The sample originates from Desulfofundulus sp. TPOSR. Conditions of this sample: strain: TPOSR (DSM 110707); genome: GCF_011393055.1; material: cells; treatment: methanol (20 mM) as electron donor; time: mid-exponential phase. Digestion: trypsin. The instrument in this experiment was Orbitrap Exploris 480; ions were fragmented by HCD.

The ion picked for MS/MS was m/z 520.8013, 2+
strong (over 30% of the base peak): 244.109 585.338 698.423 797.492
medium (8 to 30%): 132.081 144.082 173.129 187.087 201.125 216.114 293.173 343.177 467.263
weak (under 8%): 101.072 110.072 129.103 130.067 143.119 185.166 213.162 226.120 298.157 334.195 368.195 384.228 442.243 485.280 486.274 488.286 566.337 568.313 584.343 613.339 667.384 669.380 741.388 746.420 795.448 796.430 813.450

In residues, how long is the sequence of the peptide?
9 residues in total.

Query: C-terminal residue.
Valine, V.

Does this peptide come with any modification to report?
Nope.

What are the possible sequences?
#1 GWVLPVRDV, 99%

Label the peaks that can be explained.
585.338 (y5), 244.109 (b2), 698.423 (y6), 797.492 (y7), 343.177 (b3), 216.114 (a2), 293.173 (y5^2+), 568.313 (y5-17), 185.166 (internal VL-28), 213.162 (internal VL), 488.286 (y4)

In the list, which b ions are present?
b2 and b3.